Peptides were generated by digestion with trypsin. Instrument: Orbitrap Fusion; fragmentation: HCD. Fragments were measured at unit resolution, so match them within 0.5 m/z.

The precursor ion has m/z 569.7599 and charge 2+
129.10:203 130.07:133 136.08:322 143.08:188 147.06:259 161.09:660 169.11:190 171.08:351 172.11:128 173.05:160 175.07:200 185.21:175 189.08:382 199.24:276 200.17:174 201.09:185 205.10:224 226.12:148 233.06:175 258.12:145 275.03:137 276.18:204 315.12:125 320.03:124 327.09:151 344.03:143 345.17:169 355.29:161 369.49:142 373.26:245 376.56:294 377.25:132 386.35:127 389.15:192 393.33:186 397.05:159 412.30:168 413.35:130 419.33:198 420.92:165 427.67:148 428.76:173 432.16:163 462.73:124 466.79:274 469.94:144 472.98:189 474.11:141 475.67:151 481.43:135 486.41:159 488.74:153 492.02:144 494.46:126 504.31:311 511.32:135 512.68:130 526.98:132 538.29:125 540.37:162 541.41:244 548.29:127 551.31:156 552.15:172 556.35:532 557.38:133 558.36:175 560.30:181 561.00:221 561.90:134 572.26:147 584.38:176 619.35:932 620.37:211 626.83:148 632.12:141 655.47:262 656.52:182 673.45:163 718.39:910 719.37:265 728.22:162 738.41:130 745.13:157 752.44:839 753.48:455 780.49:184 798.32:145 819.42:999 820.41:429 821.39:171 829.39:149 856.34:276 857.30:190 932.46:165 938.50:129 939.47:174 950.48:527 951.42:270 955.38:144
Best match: GMMTVN[Deamidated]DIEK - 0.99
PTMs: deamidation on N6 | Chemical formula: C46H79N11O18S2 | Theoretical neutral mass: 1137.5046 Da | Precursor mass error: +0.6 ppm | Bond coverage: 7 of 9 | Observed mass: 1137.505 Da | Order not fixed by the main ion series: G1-M2, D7-I8
Identified fragments:
129.10,y1-H2O
147.06,y1
161.09,a2
171.08,b2-H2O
189.08,b2
258.12,y2-H2O
276.18,y2
320.03,b3
504.31,y4
561.00,precursor-H2O^2
619.35,y5
620.37,y5+i
718.39,y6
719.37,y6+i
819.42,y7
820.41,y7+i
932.46,y8-H2O
950.48,y8
951.42,y8+i